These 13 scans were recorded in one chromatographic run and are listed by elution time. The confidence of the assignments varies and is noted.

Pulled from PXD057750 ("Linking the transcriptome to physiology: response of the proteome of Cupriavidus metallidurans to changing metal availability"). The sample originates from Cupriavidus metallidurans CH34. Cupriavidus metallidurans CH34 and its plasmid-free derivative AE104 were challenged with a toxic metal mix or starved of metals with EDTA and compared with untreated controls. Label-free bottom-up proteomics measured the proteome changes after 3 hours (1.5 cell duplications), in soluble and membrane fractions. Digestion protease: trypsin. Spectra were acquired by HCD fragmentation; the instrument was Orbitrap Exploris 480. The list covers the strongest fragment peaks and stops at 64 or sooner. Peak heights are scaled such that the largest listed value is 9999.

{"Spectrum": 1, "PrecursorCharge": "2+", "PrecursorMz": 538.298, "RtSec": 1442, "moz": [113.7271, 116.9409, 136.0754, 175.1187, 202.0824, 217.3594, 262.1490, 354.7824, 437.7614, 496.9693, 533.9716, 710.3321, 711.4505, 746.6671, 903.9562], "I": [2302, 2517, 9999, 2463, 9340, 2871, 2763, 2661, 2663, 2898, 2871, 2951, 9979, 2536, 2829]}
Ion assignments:
175.1187,y1
711.4505,y6
437.7614,y7(2+)
202.0824,b2
136.0754,imm. Y
Ranked matches:
1. SNYPTKPIR (80%)

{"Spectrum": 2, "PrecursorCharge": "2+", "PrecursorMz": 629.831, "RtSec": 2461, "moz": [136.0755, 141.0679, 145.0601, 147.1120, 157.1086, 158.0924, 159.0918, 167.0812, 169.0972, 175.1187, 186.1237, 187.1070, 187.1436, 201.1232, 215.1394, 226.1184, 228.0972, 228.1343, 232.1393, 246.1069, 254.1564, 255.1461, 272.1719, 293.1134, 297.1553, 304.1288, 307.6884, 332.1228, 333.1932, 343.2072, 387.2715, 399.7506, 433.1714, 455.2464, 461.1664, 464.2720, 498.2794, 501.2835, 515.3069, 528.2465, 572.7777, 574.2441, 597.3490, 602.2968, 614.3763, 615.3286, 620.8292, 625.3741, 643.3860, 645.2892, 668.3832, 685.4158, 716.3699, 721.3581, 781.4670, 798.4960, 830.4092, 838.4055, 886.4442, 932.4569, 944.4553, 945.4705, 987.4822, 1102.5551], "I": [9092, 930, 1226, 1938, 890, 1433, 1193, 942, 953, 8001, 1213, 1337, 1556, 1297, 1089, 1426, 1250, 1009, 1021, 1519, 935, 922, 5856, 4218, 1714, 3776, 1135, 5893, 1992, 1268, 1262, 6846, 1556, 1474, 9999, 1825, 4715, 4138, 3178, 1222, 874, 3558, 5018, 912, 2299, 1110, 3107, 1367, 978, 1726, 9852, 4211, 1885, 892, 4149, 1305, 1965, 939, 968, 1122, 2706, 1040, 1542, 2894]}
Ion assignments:
175.1187,y1
272.1719,y2
515.3069,y4
614.3763,y5
307.6884,y5(2+)
685.4158,y6
343.2072,y6(2+)
798.4960,y7
399.7506,y7(2+)
464.2720,y8(2+)
332.1228,b3
461.1664,b4
574.2441,b5
645.2892,b6
987.4822,b9
157.1086,y1-H2O
158.0924,y1-NH3
255.1461,y2-NH3
498.2794,y4-NH3
597.3490,y5-NH3
668.3832,y6-NH3
781.4670,y7-NH3
141.0679,a2
304.1288,a3
433.1714,a4
620.8292,parent-H2O(2+)
169.0972,int(VS-H2O)
187.1070,int(VS)
293.1134,int(YE)
136.0755,imm. Y
Ranked matches:
1. (-18.01)-EGYELAVSRPR (75%)

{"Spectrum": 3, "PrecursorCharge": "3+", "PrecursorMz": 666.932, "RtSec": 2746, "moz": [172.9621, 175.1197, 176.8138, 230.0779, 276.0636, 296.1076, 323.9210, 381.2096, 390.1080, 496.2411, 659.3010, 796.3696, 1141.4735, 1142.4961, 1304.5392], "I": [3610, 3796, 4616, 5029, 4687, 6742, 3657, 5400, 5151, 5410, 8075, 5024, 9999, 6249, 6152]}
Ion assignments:
381.2096,y3
496.2411,y4
659.3010,y5
796.3696,y6
1141.4735,y9
1304.5392,y10
230.0779,int(ND)
276.0636,int(DC(+57.02))
390.1080,int(NDC(+57.02))
Ranked matches:
1. AANDC(+57.02)YYTEDHYN(+0.98)SFK (90%)

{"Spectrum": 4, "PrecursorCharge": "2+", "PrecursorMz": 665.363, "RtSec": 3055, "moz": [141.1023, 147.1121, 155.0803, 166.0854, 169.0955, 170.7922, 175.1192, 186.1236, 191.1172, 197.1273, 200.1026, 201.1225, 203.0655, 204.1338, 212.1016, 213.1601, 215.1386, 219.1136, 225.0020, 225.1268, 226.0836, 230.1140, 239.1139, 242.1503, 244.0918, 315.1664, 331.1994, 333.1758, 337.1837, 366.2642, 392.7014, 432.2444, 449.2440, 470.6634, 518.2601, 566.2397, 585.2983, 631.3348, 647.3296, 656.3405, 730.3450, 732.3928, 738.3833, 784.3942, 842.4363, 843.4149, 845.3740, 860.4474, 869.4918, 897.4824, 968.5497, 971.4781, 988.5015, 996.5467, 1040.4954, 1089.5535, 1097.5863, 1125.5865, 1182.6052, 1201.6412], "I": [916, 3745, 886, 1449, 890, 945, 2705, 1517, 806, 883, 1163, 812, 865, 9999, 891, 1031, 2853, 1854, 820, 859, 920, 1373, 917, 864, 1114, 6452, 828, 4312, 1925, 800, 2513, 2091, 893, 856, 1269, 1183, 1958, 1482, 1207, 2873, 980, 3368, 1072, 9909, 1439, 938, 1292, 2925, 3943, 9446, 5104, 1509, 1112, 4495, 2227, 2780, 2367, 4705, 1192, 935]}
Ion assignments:
147.1121,y1
204.1338,y2
333.1758,y3
432.2444,y4
585.2983,b5
656.3405,b6
784.3942,b7
392.7014,b7(2+)
897.4824,b8
449.2440,b8(2+)
996.5467,b9
1125.5865,b10
1182.6052,b11
186.1236,y2-H2O
315.1664,y3-H2O
968.5497,a9
1097.5863,a10
200.1026,int(AQ)
213.1601,int(LV)
242.1503,int(QL)
Ranked matches:
1. ERDIAAQLVEGK isolated at M+1 (98%)

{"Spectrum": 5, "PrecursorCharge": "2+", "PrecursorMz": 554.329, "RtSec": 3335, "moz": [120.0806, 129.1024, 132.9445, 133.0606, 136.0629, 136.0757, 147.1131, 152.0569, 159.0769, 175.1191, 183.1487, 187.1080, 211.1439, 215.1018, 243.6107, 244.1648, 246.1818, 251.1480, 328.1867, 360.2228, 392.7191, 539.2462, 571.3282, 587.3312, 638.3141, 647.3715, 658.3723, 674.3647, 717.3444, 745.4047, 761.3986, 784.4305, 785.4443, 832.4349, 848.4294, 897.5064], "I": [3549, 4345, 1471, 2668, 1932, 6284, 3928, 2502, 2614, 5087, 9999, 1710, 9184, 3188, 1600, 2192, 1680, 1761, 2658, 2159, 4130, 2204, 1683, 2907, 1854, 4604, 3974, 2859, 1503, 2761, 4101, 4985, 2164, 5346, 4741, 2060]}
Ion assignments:
147.1131,y1
246.1818,y2
360.2228,y3
647.3715,y6
784.4305,y7
392.7191,y7(2+)
897.5064,y8
211.1439,b2
129.1024,y1-H2O
183.1487,a2
Ranked matches:
1. PIIHSTVNVK (99%)

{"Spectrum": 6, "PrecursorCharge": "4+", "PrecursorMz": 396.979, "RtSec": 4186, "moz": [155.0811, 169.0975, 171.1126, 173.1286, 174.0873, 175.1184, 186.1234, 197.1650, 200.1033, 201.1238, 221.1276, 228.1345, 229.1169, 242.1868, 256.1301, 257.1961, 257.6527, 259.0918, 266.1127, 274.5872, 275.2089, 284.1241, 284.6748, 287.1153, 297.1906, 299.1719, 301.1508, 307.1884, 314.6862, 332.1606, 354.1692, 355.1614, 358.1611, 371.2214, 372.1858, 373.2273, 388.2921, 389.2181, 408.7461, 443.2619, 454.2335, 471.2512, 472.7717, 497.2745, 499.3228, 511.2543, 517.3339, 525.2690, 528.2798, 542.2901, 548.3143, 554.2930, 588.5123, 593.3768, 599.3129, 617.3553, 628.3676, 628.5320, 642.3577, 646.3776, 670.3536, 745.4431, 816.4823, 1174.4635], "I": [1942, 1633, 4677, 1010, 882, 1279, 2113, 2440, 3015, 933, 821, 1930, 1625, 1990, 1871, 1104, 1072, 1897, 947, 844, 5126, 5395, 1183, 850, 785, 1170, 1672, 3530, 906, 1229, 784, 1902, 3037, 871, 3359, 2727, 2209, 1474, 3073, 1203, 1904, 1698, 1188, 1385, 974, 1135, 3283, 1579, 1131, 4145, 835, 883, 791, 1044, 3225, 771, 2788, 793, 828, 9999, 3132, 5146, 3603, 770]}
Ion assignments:
275.2089,y2
388.2921,y3
517.3339,y4
646.3776,y5
745.4431,y6
373.2273,y6(2+)
816.4823,y7
408.7461,y7(2+)
472.7717,y9(2+)
171.1126,b2
471.2512,b4
542.2901,b5
599.3129,b12(2+)
257.1961,y2-H2O
499.3228,y4-H2O
628.3676,y5-H2O
314.6862,y5-H2O(2+)
454.2335,b4-NH3
525.2690,b5-NH3
443.2619,a4
200.1033,int(GAA)
201.1238,int(ID-CO)
228.1345,int(AVG)
229.1169,int(ID)
242.1868,int(LK)
259.0918,int(EE)
299.1719,int(AVGA)
301.1508,int(DK(+57.02))
358.1611,int(VEE)
372.1858,int(DK(+57.02)A)
Ranked matches:
1. GIDK(+57.02)AVGAAVEELKK (40%)
2. (+57.02)-GIDKAVGAAVEELKK (30%)
Positional isomers that this scan does not fully resolve.

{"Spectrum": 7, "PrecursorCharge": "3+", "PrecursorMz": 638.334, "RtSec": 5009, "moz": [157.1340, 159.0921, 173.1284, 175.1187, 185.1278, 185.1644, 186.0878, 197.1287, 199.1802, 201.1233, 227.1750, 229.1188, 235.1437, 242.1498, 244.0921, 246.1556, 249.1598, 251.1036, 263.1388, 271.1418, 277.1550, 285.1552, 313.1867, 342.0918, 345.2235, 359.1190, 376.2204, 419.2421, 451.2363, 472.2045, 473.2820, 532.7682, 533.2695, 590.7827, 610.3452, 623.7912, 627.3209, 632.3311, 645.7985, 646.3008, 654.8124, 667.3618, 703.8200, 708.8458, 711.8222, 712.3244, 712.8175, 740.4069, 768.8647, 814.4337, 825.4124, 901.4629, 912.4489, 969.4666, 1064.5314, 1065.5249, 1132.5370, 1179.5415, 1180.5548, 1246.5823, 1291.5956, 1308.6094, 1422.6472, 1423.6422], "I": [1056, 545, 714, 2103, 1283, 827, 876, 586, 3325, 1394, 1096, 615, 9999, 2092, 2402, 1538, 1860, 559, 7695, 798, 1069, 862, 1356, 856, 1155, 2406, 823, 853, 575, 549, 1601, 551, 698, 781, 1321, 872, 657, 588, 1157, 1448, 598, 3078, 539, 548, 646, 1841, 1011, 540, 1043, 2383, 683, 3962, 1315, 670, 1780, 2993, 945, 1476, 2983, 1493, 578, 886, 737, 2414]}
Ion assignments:
627.3209,y6
740.4069,y7
912.4489,y8
969.4666,y9
1132.5370,y10
1246.5823,y11
623.7912,y11(2+)
708.8458,y13(2+)
242.1498,b3
313.1867,b4
632.3311,parent-H2O(3+)
Ranked matches:
1. GAIAALGINYGD(+57.02)LGHQTGK (30%)
2. GAIAALGINYGDLGH(+57.02)QTGK (5%)
Positional isomers that this scan does not fully resolve.

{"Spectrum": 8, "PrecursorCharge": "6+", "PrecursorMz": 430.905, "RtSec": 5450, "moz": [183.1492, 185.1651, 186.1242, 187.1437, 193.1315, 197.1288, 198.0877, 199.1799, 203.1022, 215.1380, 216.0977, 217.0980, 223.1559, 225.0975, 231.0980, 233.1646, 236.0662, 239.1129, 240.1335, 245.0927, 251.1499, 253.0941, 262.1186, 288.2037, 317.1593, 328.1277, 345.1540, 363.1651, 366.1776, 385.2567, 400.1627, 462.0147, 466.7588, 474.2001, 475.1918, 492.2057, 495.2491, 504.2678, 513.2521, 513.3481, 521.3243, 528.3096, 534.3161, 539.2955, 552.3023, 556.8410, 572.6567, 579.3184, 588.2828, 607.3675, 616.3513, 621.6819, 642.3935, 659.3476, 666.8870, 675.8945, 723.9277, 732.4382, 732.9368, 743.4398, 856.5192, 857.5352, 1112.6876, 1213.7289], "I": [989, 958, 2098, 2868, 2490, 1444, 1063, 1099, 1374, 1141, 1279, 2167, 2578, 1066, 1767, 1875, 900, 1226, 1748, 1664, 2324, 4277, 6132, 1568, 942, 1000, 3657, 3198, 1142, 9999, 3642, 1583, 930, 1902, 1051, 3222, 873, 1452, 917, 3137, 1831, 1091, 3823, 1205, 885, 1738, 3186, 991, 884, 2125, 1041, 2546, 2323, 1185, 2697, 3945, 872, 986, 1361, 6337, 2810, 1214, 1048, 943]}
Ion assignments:
288.2037,y2
385.2567,y3
193.1315,y3(2+)
513.3481,y4
642.3935,y5
743.4398,y6
856.5192,y7
521.3243,y8(2+)
1112.6876,y9
556.8410,y9(2+)
1213.7289,y10
607.3675,y10(2+)
675.8945,y11(2+)
732.4382,y12(2+)
534.3161,y13(3+)
572.6567,y14(3+)
621.6819,y15(3+)
262.1186,b2
363.1651,b3
492.2057,b4
666.8870,y11-H2O(2+)
723.9277,y12-NH3(2+)
245.0927,b2-NH3
345.1540,b3-H2O
474.2001,b4-H2O
187.1437,int(LT-CO)
197.1288,int(LT-H2O)
198.0877,int(NT-H2O)
203.1022,int(TE-CO)
215.1380,int(LT)
216.0977,int(NT)
223.1559,int(HI-CO)
225.0975,int(DH-CO)
231.0980,int(TE)
239.1129,int(HT)
251.1499,int(HI)
253.0941,int(DH)
366.1776,int(DHI)
400.1627,int(FDH)
732.9368,y12(2+) isotope
Ranked matches:
1. FNTEIIFDHIHTAK(+57.02)LTEKPIR (90%)

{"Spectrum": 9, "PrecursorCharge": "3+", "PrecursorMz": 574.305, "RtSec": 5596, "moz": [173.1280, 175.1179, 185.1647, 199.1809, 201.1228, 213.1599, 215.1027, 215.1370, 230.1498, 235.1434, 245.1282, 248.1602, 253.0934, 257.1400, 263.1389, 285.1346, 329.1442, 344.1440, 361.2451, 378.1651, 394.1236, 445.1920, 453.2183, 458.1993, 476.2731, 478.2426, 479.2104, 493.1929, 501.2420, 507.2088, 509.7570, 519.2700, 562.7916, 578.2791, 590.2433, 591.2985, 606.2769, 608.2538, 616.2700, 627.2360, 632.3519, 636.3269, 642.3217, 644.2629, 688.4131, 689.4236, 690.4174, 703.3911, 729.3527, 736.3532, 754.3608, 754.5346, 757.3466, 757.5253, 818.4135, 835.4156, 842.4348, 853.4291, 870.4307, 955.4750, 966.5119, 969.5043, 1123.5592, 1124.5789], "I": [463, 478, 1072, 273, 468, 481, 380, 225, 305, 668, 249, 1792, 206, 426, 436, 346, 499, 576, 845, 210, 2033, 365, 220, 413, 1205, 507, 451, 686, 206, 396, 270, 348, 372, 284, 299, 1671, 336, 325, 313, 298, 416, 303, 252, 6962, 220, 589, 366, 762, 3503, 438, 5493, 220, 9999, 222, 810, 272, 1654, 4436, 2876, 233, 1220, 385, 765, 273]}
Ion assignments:
175.1179,y1
519.2700,y4
632.3519,y5
703.3911,y6
818.4135,y7
955.4750,y8
478.2426,y8(2+)
1123.5592,y10
201.1228,b2
509.7570,b9(2+)
173.1280,a2
Ranked matches:
1. LSLHFPAHDALC(+57.02)IAR (90%)

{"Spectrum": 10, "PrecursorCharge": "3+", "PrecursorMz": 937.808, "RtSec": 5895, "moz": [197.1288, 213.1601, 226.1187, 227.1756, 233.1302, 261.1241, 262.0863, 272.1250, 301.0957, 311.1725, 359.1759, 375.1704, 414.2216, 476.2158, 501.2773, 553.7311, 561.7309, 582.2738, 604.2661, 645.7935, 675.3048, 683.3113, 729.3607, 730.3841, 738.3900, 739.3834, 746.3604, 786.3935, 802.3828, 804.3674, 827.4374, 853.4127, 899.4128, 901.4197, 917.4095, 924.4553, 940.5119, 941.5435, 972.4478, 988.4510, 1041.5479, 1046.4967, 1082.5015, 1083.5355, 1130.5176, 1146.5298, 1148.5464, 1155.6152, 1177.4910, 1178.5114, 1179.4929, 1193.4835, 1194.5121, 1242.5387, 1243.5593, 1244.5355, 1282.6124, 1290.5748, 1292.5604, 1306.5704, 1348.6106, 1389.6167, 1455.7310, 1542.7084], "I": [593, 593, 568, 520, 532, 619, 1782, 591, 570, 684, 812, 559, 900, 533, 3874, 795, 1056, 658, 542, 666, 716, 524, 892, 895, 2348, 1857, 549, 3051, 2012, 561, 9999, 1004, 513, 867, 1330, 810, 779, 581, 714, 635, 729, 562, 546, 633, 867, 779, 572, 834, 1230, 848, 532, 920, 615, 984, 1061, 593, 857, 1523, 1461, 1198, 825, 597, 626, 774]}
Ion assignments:
730.3841,y6
827.4374,y7
414.2216,y7(2+)
940.5119,y8
1155.6152,y10
272.1250,b3
1282.6124,b12
1542.7084,b14
582.2738,b11-H2O(2+)
683.3113,int(PFHAET)
Ranked matches:
1. VN(+0.98)GVTQPFHAETPYINTIPVEQQAR isolated at M+1 (60%)

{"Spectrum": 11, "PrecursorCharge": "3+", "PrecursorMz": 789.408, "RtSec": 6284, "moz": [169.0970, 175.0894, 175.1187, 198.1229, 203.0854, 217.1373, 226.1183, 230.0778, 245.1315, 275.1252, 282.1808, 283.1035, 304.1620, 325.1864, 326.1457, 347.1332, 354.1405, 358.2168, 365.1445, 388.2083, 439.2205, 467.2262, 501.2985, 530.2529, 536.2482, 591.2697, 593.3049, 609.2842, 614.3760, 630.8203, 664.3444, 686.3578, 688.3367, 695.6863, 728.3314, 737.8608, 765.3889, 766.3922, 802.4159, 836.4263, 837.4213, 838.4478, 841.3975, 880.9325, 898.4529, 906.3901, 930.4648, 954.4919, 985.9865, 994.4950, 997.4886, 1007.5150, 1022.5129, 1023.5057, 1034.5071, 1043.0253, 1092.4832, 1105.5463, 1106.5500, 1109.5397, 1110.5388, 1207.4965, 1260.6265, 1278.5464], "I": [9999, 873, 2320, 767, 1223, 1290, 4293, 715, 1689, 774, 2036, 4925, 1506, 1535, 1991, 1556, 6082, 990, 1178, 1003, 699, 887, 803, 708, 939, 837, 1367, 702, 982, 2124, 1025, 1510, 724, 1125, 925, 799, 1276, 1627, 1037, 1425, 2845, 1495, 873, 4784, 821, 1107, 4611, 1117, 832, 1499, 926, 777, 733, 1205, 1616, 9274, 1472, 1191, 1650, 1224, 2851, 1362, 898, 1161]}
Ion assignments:
175.1187,y1
304.1620,y2
530.2529,y4
686.3578,y5
1260.6265,y11
630.8203,y11(2+)
688.3367,y12(2+)
737.8608,y13(2+)
837.4213,y15(2+)
880.9325,y16(2+)
930.4648,y17(2+)
994.4950,y18(2+)
1043.0253,y19(2+)
695.6863,y19(3+)
169.0970,b2
282.1808,b3
985.9865,y18-NH3(2+)
1034.5071,y19-NH3(2+)
198.1229,int(PQ-CO)
226.1183,int(PQ)
325.1864,int(PQV)
Ranked matches:
1. PALPQVSAQVDFAALGDRPEER (99%)

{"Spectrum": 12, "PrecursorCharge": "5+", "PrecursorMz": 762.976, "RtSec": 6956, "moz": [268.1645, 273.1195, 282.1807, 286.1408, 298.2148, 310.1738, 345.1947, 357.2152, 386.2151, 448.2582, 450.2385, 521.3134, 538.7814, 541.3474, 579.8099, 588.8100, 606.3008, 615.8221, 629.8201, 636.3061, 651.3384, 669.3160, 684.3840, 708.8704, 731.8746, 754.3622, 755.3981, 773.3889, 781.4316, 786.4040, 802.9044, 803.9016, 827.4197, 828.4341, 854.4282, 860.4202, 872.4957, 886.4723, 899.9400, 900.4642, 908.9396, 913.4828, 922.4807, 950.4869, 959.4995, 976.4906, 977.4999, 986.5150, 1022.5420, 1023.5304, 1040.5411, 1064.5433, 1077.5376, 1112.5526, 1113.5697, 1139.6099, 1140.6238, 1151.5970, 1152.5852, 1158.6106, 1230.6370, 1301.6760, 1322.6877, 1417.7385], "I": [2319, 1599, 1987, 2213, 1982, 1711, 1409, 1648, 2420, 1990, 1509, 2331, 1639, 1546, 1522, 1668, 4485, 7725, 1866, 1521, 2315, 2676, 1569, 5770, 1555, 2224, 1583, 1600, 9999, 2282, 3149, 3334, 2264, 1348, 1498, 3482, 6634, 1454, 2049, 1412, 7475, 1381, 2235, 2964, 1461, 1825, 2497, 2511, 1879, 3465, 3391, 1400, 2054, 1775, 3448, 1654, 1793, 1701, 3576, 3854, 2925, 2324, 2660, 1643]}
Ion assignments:
386.2151,y3
684.3840,y7
781.4316,y8
708.8704,y14(2+)
802.9044,y16(2+)
860.4202,y17(2+)
908.9396,y18(2+)
606.3008,y18(3+)
900.4642,y26(3+)
286.1408,b3
1301.6760,y13-H2O
651.3384,y13-H2O(2+)
899.9400,y18-H2O(2+)
268.1645,int(AVP)
282.1807,int(PLA)
669.3160,int(PGMHFV)
Ranked matches:
1. GIDENLNAPGMHFVPLAFAPN(+0.98)GMPDSHAKPGAAVPNR (90%)

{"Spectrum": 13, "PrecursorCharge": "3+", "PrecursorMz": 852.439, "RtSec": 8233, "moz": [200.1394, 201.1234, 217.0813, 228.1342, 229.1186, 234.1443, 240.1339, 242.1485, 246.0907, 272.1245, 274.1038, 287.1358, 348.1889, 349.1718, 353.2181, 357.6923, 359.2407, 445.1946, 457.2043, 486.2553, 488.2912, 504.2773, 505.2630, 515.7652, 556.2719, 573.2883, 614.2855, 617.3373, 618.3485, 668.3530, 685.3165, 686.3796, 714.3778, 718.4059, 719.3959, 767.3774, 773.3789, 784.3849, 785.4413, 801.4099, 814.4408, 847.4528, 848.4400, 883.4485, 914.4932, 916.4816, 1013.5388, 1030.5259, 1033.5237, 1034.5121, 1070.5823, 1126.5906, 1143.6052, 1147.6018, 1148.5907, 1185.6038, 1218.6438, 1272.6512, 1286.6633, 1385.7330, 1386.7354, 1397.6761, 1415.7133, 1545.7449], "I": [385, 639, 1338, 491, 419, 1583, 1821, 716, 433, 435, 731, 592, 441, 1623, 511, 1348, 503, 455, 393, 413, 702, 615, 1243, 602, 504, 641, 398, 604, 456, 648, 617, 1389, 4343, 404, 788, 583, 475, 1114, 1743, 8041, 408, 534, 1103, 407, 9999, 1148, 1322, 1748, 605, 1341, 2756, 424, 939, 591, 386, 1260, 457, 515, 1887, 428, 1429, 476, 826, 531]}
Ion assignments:
234.1443,y2
349.1718,y3
505.2630,y5
618.3485,y6
719.3959,y7
848.4400,y8
1034.5121,y9
1147.6018,y10
1218.6438,y11
1386.7354,y13
457.2043,b5
556.2719,b6
685.3165,b7
784.3849,b8
883.4485,b9
1272.6512,y12-NH3
Ranked matches:
1. AVNDGVEVVSAQPAALWETLGVN(+0.98)SK (98%)